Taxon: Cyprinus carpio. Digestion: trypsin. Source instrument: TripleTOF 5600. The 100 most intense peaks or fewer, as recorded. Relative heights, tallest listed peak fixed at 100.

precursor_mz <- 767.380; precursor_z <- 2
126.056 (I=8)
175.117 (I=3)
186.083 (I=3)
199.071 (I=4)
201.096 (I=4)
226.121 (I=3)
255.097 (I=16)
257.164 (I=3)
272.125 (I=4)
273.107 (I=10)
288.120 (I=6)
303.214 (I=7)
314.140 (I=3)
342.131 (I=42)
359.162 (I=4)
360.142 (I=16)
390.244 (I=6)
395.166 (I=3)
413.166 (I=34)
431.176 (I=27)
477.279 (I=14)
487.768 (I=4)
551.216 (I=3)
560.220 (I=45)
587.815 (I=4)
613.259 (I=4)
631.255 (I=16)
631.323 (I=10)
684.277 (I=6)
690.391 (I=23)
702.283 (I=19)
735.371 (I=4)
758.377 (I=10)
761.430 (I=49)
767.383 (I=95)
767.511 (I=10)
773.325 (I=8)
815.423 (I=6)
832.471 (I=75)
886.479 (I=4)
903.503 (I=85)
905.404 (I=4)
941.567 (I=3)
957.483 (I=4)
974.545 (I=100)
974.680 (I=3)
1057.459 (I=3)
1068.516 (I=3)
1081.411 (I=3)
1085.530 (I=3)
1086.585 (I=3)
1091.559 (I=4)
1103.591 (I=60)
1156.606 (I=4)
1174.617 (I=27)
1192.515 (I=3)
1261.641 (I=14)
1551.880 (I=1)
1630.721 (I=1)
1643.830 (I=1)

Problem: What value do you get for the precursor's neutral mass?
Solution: 1532.745 Da [(m/z − 1.00728) × 2].

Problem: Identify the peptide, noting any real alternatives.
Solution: (ac)-TESAEAAAANVSSKR
Confidence: firm, 99%
Close rivals: n/a

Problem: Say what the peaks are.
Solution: 175.117 (y1), 303.214 (y2), 390.244 (y3), 477.279 (y4), 690.391 (y6), 761.430 (y7), 832.471 (y8), 903.503 (y9), 974.545 (y10), 487.768 (y10 2+), 1103.591 (y11), 1174.617 (y12), 587.815 (y12 2+), 1261.641 (y13), 631.323 (y13 2+), 273.107 (b2), 360.142 (b3), 431.176 (b4), 560.220 (b5), 631.255 (b6), 702.283 (b7), 773.325 (b8), 1057.459 (b11), 815.423 (y8-NH3), 886.479 (y9-NH3), 1156.606 (y12-H2O), 255.097 (b2-H2O), 342.131 (b3-H2O), 413.166 (b4-H2O), 684.277 (b7-H2O), 758.377 (prec-H2O 2+), 767.383 (prec 2+), 272.125 (int AEA), 288.120 (int ESA)

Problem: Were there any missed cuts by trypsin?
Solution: Total missed: 1 (after K14).

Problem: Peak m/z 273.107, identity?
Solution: At m/z 273.107 the ion is b2, which denotes the first 2 residues (TE), charge 1+.

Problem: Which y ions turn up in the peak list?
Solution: y1, y2, y3, y4, y6, y7, y8, y9, y10, y11, y12 and y13.

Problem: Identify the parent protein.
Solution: DELTA-stichotoxin-Hcr4a-like (LOC109104053, A0A8C1L454), residues 2 to 16 (not unique: other genes encoding it, 2).